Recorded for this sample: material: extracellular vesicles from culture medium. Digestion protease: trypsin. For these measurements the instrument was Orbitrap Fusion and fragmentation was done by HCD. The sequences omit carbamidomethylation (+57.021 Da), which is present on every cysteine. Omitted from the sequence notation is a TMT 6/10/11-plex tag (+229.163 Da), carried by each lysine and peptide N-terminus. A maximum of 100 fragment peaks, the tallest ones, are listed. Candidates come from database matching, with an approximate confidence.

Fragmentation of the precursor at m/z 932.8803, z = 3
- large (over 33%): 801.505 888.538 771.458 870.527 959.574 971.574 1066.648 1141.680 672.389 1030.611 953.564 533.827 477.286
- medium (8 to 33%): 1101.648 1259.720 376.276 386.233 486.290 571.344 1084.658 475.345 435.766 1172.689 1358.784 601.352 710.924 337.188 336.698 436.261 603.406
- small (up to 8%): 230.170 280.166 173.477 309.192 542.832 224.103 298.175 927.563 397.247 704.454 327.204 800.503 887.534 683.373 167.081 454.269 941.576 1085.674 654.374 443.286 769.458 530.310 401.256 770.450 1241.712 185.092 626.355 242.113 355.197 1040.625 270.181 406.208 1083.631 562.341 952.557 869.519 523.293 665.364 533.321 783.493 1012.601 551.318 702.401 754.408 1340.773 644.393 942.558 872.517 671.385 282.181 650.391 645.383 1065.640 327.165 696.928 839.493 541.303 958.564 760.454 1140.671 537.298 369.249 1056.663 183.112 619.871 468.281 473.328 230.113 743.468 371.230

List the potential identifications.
{"AAASAAVVTIGPSIVSAAAASPTQVK": "99%"}

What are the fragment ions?
* 167.081 = int PS-H2O
* 185.092 = int PS
* 224.103 = int GPS-H2O
* 230.113 = int TQ
* 230.170 = whole tag
* 242.113 = int GPS
* 270.181 = int AVV
* 280.166 = int PSI-H2O
* 298.175 = int PSI
* 327.165 = int PTQ
* 355.197 = int IGPS
* 371.230 = int AVVT
* 376.276 = y(1)
* 397.247 = int PSIV
* 401.256 = y(5)^2+
* 435.766 = y(6)-H2O^2+
* 436.261 = y(6)-NH3^2+
* 443.286 = b(3)
* 475.345 = y(2)
* 530.310 = b(4)
* 601.352 = b(5)
* 603.406 = y(3)
* 644.393 = a(6)
* 654.374 = b(6)-H2O
* 671.385 = y(12)-NH3^2+
* 672.389 = b(6)
* 704.454 = y(4)
* 743.468 = a(7)
* 771.458 = b(7)
* 783.493 = y(5)-H2O
* 801.505 = y(5)
* 870.527 = b(8)
* 888.538 = y(6)
* 953.564 = b(9)-H2O
* 959.574 = y(7)
* 971.574 = b(9)
* 1012.601 = y(8)-H2O
* 1030.611 = y(8)
* 1056.663 = a(10)
* 1066.648 = b(10)-H2O
* 1083.631 = y(9)-H2O
* 1084.658 = b(10)
* 1101.648 = y(9)
* 1141.680 = b(11)
* 1172.689 = y(10)
* 1241.712 = y(11)-H2O
* 1259.720 = y(11)
* 1340.773 = y(12)-H2O
* 1358.784 = y(12)

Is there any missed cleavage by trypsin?
Zero missed sites.

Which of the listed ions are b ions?
b3, b4, b5, b6, b7, b8, b9, b10 and b11.

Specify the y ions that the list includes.
y1, y2, y3, y4, y5, y6, y7, y8, y9, y10, y11 and y12.

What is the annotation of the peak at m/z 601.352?
m/z 601.352 is identified as b(5), representing the first 5 residues (AAASA), charge 1+.